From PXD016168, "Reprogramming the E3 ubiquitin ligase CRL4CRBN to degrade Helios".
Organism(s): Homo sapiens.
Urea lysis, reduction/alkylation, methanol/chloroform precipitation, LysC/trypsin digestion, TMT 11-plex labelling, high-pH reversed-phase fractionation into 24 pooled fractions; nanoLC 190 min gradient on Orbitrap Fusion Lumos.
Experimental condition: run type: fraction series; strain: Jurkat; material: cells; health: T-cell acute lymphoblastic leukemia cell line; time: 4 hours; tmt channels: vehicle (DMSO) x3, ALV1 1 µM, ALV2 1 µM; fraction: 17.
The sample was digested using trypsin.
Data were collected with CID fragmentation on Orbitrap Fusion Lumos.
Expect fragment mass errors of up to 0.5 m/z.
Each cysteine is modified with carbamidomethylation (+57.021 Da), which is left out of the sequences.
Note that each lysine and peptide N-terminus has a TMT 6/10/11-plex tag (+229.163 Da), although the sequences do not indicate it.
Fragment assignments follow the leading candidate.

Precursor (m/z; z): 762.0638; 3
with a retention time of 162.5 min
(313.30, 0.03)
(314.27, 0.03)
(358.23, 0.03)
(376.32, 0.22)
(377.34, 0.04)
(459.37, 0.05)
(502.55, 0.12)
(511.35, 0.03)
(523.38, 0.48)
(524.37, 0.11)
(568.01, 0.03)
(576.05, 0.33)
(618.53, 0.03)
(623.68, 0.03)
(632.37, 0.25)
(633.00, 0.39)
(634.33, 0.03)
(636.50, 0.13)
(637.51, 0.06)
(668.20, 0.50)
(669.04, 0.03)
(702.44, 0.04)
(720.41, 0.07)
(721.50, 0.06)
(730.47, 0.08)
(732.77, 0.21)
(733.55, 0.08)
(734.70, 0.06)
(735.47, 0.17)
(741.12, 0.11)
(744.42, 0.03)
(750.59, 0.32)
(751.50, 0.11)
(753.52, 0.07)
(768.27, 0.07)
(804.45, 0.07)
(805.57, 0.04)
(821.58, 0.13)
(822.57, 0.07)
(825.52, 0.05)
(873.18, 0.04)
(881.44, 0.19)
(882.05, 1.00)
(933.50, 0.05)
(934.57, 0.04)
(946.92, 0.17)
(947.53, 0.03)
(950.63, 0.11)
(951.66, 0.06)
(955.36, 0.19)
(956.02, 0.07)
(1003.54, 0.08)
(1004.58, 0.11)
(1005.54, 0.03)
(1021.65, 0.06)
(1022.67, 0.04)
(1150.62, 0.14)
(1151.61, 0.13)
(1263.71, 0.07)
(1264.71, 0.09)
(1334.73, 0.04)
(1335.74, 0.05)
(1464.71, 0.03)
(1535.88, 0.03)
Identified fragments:
m/z 358.23: b1
m/z 376.32: y1
m/z 377.34: y1 M+1
m/z 502.55: b8^2
m/z 511.35: y7^2
m/z 523.38: y2
m/z 524.37: y2 M+1
m/z 568.01: y8^2
m/z 576.05: b9^2
m/z 618.53: y3-18
m/z 632.37: b10^2
m/z 636.50: y3
m/z 637.51: y3 M+1
m/z 668.20: b11^2
m/z 702.44: b5-18
m/z 720.41: b5
m/z 732.77: b12^2
m/z 750.59: y4
m/z 751.50: y4 M+1
m/z 804.45: y5-17
m/z 805.57: y5-17 M+1
m/z 821.58: y5
m/z 822.57: y5 M+1
m/z 881.44: b15^2
m/z 933.50: y6-17
m/z 934.57: y6-17 M+1
m/z 950.63: y6
m/z 951.66: y6 M+1
m/z 955.36: b16^2 or y16-18^2
m/z 1003.54: b8
m/z 1004.58: y7-17
m/z 1005.54: y7-17 M+1
m/z 1021.65: y7
m/z 1022.67: y7 M+1
m/z 1150.62: b9
m/z 1263.71: b10
m/z 1264.71: y9-17
m/z 1334.73: b11
Likeliest peptide: QGSMSPDAFLAEANLM[Oxidation]K
Estimated probability: 0.99
Other candidates: none
Molecular formula: C93[13C]8H164N22[15N]2O31S2
Calculated mass: 2283.1645 Da
Intensity explained: 62%
Backbone bonds with an ion: 11 of 16
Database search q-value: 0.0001
Protein's organism: Homo sapiens
Residues whose order the peaks leave open: G2-S5, P6-A8